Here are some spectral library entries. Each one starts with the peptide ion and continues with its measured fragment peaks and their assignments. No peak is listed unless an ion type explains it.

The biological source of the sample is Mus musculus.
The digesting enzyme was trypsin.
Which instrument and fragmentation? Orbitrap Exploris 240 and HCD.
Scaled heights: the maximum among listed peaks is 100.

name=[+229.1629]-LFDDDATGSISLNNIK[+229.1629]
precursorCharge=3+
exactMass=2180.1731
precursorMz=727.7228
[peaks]
Masse 120.0790 Int. 9 imm. F
Masse 173.1257 Int. 15 internal SI-28
Masse 201.1200 Int. 10 internal SI
Masse 229.0896 Int. 5 internal NN
Masse 230.1662 Int. 32 intact tag
Masse 343.2487 Int. 13 b1
Masse 376.2697 Int. 73 y1
Masse 489.3522 Int. 27 y2
Masse 490.3151 Int. 11 b2
Masse 603.3929 Int. 31 y3
Masse 605.3399 Int. 23 b3
Masse 700.4078 Int. 15 y4-17
Masse 717.4329 Int. 45 y4
Masse 720.3644 Int. 28 b4
Masse 813.4896 Int. 5 y5-17
Masse 830.5159 Int. 14 y5
Masse 835.3890 Int. 100 b5
Masse 878.4316 Int. 5 a6
Masse 900.5193 Int. 12 y6-17
Masse 906.4248 Int. 57 b6
Masse 917.5452 Int. 27 y6
Masse 979.4767 Int. 6 a7
Masse 989.4614 Int. 7 b7-18
Masse 1007.4709 Int. 19 b7
Masse 1064.4926 Int. 22 b8
Masse 1123.5287 Int. 12 a9
Masse 1133.5112 Int. 40 b9-18
Masse 1151.5211 Int. 24 b9
Masse 1333.6285 Int. 10 b11-18
Match confidence: 0.99

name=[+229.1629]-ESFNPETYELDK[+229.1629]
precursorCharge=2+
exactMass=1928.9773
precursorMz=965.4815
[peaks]
Masse 230.1664 Int. 100 intact tag
Masse 331.2123 Int. 16 a1
Masse 359.2073 Int. 49 b1
Masse 376.2700 Int. 84 y1
Masse 418.2430 Int. 16 a2
Masse 446.2387 Int. 49 b2
Masse 491.2968 Int. 22 y2
Masse 565.3099 Int. 28 a3
Masse 593.3030 Int. 35 b3
Masse 604.3775 Int. 29 y3
Masse 620.2452 Int. 13 internal PETYE
Masse 679.3507 Int. 19 a4
Masse 707.3434 Int. 82 b4
Masse 733.4201 Int. 23 y4
Masse 804.3947 Int. 12 b5
Masse 997.5234 Int. 24 y6
Masse 1034.4803 Int. 17 b7
Masse 1223.6152 Int. 44 y8
Masse 1224.6179 Int. 50 y8 isotope
Match confidence: 0.99

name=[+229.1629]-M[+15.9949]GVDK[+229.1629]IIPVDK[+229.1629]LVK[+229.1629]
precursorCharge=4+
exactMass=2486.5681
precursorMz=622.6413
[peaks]
Masse 230.1665 Int. 38 intact tag
Masse 376.2702 Int. 33 y1
Masse 473.3417 Int. 26 y4^2+
Masse 475.3370 Int. 8 y2
Masse 559.8277 Int. 6 b6^2+
Masse 584.3157 Int. 23 b4-64
Masse 588.4194 Int. 6 y3
Masse 606.6414 Int. 97 parent-64^4+
Masse 606.8915 Int. 100 parent-64^4+ isotope
Masse 614.0827 Int. 15 y10^3+
Masse 628.9117 Int. 31 y7^2+
Masse 685.4496 Int. 6 y8^2+
Masse 704.4526 Int. 14 y13^3+
Masse 1054.6544 Int. 7 b6-64
Masse 1256.8146 Int. 12 y7
Match confidence: 0.99